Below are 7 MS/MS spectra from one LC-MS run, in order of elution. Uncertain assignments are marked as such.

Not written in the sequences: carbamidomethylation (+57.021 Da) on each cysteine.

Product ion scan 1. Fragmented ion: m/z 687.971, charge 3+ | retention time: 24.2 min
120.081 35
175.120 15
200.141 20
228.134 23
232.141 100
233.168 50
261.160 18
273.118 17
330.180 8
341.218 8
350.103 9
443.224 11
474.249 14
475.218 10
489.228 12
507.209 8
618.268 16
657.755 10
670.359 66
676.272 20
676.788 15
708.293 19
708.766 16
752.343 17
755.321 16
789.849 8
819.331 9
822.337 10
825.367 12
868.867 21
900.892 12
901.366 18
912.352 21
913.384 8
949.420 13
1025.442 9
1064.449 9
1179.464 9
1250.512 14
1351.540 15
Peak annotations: none
Ranking: not identified

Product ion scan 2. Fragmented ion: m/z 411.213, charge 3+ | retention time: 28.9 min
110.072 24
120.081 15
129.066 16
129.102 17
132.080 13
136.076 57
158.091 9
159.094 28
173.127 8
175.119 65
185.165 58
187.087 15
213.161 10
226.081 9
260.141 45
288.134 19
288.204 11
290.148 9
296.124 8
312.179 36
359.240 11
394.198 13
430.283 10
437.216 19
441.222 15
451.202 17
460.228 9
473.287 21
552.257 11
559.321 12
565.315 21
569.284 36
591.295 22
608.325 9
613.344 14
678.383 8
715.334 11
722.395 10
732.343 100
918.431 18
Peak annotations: 175.119 y1+ +R | 312.179 y2+ +H | 441.222 y3+ +E | 569.284 y4+ +Q | 732.343 y5+ +Y | 918.431 y6+ +W | 213.161 b2+ +IV | 158.091 y1-NH3+ | 552.257 y4-NH3+ | 451.202 y6-NH3++ | 185.165 a2+ | 260.141 int. TW-CO | 288.134 int. TW | 110.072 immonium H | 136.076 immonium Y | 159.094 immonium W
Ranking:
* IVTWYQEHR [99%]
Monoisotopic mass: 1230.6146 Da | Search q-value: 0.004

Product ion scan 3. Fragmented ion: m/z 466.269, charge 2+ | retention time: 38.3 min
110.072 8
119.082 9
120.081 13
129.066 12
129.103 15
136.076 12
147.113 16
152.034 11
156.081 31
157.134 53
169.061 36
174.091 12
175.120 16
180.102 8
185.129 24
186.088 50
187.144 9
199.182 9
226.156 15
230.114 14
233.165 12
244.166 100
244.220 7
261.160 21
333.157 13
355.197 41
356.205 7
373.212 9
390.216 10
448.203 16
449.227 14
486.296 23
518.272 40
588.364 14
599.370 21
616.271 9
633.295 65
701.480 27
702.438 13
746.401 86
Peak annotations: 147.113 y1+ +K | 244.166 y2+ +P | 373.212 y3+ +E | 486.296 y4+ +I | 599.370 y5+ +L | 186.088 b2+ +GQ | 333.157 b3+ +F | 129.103 y1-H2O+ | 226.156 y2-H2O+ | 355.197 y3-H2O+ | 169.061 b2-NH3+ | 120.081 immonium F
Ranking:
* GQFLIEPK [95%]
Monoisotopic mass: 930.5175 Da | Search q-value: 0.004

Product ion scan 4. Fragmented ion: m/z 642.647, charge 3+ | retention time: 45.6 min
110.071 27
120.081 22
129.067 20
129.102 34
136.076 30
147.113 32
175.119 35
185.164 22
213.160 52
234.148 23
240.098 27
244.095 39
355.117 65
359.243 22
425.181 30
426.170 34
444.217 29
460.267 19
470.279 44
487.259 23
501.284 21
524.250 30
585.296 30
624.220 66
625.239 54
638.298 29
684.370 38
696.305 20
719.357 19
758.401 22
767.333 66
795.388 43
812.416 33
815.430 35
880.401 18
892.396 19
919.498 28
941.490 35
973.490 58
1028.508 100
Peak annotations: 147.113 y1+ +K | 234.148 y2+ +S | 470.279 y4+ +HV | 585.296 y5+ +D | 684.370 y6+ +V | 812.416 y7+ +Q | 1028.508 y9+ +SE | 129.102 y1-H2O+ | 795.388 y7-NH3+ | 240.098 b2-NH3+ | 425.181 b4-H2O+ | 426.170 b4-NH3+ | 524.250 b5-H2O+ | 638.298 b6-H2O+ | 767.333 b7-H2O+ | 880.401 b8-H2O+ | 244.095 int. QD | 110.071 immonium H
Ranking:
* QQDAVNELSEQVDHVSK [90%]
Monoisotopic mass: 1924.9126 Da | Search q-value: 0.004

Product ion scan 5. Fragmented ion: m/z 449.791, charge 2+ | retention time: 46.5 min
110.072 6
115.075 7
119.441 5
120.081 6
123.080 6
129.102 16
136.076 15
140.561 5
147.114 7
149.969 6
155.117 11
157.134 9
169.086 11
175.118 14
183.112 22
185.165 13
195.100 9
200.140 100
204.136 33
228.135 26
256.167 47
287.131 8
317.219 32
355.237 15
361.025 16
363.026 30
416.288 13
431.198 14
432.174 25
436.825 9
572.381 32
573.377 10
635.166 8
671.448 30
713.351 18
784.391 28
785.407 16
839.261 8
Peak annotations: 147.114 y1+ +K | 204.136 y2+ +G | 317.219 y3+ +I | 416.288 y4+ +V | 572.381 y6+ +GV | 671.448 y7+ +V | 228.135 b2+ +NL | 129.102 y1-H2O+ | 200.140 a2+ | 256.167 int. VGV | 355.237 int. VGVV
Ranking:
* NLVGVVIGK [95%]
Monoisotopic mass: 897.5648 Da | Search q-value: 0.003

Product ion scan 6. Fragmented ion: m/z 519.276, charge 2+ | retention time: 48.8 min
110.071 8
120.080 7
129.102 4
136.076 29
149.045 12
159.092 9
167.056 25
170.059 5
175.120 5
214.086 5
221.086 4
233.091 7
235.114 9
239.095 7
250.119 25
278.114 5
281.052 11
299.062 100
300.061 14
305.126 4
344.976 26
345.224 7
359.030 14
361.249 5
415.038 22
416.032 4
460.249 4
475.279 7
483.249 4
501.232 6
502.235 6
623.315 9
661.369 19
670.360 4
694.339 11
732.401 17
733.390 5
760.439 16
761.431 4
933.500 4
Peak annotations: 361.249 y3+ +TLK | 661.369 y5+ +WN | 760.439 y6+ +V | 278.114 b2+ +NY | 129.102 y1-H2O+ | 250.119 a2+ | 136.076 immonium Y | 159.092 immonium W
Ranking:
* NYVWNTLK [75%]

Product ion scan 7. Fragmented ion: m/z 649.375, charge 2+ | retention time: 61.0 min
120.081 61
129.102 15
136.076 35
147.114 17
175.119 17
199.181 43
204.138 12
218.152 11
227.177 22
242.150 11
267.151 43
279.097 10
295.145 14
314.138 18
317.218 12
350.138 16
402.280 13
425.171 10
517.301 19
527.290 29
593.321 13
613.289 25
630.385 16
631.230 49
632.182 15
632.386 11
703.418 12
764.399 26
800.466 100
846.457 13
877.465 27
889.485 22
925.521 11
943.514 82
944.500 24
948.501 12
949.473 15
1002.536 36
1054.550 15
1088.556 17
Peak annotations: 147.114 y1+ +K | 218.152 y2+ +A | 517.301 y5+ +DAL | 630.385 y6+ +I | 846.457 y8+ +TD | 943.514 y9+ +P | 227.177 b2+ +LL | 129.102 y1-H2O+ | 1054.550 y10-NH3+ | 527.290 y10-H2O++ | 199.181 a2+ | 314.138 int. PTD | 613.289 int. PTDIDA
Ranking:
* LLQPTDIDALAK [98%]
Monoisotopic mass: 1296.7289 Da | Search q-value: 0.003

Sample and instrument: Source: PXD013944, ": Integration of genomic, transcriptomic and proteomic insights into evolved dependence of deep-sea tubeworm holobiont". Recorded for this sample: organism: Paraescarpia echinospica with endosymbiont; material: trophosome; setting: deep-sea cold seep. The digesting enzyme was trypsin. Recorded on LTQ Orbitrap.